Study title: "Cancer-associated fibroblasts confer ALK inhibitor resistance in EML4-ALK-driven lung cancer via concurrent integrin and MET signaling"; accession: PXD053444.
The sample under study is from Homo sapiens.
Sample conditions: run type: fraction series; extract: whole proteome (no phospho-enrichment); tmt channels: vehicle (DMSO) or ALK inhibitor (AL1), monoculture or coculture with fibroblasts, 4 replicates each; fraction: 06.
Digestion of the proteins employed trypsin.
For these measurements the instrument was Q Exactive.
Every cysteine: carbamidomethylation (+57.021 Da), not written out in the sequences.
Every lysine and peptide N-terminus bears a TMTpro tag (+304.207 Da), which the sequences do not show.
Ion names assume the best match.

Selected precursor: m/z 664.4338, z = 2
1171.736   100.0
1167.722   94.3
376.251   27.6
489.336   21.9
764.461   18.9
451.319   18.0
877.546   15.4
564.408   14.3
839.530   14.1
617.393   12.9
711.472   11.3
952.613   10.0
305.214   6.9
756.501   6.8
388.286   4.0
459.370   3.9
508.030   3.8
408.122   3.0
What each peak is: {"451.319": "y1 +K", "564.408": "y2 +I", "711.472": "y3 +F", "952.613": "y6 +AAV", "376.251": "b1 +A", "617.393": "b4 +AAV", "764.461": "b5 +F", "877.546": "b6 +I", "305.214": "intact tag"}
Shortlist:
  AAAVFIK, highly likely
Calculated monoisotopic mass: 1326.8521 Da
Mass error: +0.7 ppm
Share of listed intensity explained: 35%
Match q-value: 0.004
Precursor neutral mass: 1326.853 Da
Order taken from the database: A2-V4